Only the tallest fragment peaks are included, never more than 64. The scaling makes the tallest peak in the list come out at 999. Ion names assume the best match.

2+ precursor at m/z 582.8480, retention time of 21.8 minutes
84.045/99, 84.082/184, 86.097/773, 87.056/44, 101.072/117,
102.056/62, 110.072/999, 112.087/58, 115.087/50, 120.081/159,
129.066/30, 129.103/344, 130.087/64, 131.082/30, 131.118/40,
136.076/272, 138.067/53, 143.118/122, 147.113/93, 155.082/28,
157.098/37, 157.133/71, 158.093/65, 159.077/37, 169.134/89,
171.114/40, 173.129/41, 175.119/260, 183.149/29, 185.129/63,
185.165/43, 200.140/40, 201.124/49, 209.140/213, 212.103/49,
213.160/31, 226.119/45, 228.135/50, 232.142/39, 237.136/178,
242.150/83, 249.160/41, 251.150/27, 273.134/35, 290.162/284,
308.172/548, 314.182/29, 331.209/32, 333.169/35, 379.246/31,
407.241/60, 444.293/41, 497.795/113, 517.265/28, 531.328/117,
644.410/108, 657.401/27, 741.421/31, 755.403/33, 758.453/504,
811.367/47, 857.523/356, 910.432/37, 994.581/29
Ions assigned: imm L/I = 86.097 | imm N = 87.056 | imm H = 110.072 | imm R-NH3 = 112.087 | internal VG-CO = 129.103 | a2+ = 143.118 | internal VG = 157.098 | y1-NH3+ = 158.093 | b2+ = 171.114 | internal LS-CO = 173.129 | y1+ = 175.119 | internal IV-CO = 185.165 | internal NL-CO = 200.140 | internal LS = 201.124 | internal HV-CO = 209.140 | internal IV = 213.160 | internal NL = 228.135 | y2+ = 232.142 | internal HV = 237.136 | internal LH = 251.150 | b3-H2O+ = 290.162 | b3+ = 308.172 | y3-NH3+ = 314.182 | y3+ = 331.209 | a4+ = 379.246 | b4+ = 407.241 | y4+ = 444.293 | y9++ = 497.795 | y5+ = 531.328 | y6+ = 644.410 | y7-NH3+ = 741.421 | y7+ = 758.453 | y8+ = 857.523 | y9+ = 994.581
Putative peptide: GLHVNLSIVGR, probability 99%
Modifications: none | Theoretical neutral mass: 1163.6775 Da | Explained intensity: 74%

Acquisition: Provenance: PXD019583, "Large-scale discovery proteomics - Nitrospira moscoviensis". Sampled organism(s): Nitrospira moscoviensis. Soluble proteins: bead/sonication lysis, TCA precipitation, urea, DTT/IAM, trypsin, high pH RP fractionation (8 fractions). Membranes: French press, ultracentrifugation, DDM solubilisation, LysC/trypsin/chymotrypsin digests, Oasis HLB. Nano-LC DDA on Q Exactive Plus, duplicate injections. Sample details: strain: M-1; genome: NZ_CP011801.1; material: cells; medium: NOB mineral salts medium with nitrite; setting: membrane bioreactor, steady state; extract: membrane protein fraction (DDM solubilised). The proteins were cleaved with trypsin.